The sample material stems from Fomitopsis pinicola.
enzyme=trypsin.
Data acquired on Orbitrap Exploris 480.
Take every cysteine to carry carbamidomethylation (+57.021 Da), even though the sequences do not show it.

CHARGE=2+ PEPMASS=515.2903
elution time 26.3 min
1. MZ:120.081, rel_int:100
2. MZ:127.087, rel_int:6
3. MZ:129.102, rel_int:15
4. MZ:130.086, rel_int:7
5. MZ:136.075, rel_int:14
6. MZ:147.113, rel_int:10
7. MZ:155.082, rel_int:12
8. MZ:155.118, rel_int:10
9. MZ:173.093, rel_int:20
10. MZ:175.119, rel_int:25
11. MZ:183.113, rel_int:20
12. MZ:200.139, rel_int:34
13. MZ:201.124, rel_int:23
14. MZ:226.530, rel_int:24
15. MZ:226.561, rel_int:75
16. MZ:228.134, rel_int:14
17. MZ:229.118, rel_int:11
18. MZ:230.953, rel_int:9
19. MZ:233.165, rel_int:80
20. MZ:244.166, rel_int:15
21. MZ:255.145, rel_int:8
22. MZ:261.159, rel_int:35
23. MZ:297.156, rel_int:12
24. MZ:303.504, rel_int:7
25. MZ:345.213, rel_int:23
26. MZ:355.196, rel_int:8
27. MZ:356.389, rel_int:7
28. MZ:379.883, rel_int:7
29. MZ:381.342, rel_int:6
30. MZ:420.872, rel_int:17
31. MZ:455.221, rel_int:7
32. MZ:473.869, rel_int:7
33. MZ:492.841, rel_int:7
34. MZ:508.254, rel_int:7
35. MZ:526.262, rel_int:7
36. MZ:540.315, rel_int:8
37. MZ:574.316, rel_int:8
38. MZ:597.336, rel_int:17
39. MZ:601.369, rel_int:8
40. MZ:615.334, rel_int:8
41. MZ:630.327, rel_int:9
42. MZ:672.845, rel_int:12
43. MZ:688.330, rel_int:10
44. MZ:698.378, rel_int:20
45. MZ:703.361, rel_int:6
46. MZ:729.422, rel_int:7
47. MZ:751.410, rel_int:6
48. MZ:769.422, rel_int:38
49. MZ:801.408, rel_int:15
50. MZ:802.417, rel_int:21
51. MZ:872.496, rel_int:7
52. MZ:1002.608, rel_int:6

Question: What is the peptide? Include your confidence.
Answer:
#1 FLATGPAQPK (99%)

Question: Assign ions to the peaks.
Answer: 120.081 Imm-F; 129.102 y1-18; 130.086 y1-17; 147.113 y1; 233.165 a2; 244.166 y2; 261.159 b2; 297.156 int. PAQ; 355.196 y3-17; 540.315 y5; 597.336 y6; 698.378 y7; 751.410 y8-18; 769.422 y8

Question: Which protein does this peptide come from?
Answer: Aminopeptidase (FOMPIDRAFT_1169421, S8DMV1, Fomitopsis schrenkii), residues 502 to 511.

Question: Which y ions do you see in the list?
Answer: y1, y2, y5, y6, y7 and y8.

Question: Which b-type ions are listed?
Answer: b2.